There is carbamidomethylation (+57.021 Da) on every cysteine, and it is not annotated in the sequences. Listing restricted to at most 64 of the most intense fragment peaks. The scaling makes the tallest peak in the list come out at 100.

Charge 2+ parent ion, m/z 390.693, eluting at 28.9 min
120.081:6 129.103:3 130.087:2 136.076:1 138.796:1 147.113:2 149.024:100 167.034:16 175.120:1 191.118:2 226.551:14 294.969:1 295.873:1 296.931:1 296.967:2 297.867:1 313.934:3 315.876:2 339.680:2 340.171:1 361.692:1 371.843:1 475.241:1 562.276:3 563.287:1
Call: AFSGGWR
ID confidence: fairly high
Elemental formula: C36H49N11O9; Calculated monoisotopic mass: 779.3715 Da; Backbone bonds with an ion: 3 of 6; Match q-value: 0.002; Precursor neutral mass: 779.371 Da; Residues the ladder does not order: A1-F2, G4-W6
Matched peaks:
120.081,imm F
175.120,y1
191.118,a2
475.241,y4
562.276,y5

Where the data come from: organism=Fomitopsis pinicola. The digesting enzyme was trypsin. The peptides were measured on Orbitrap Exploris 480.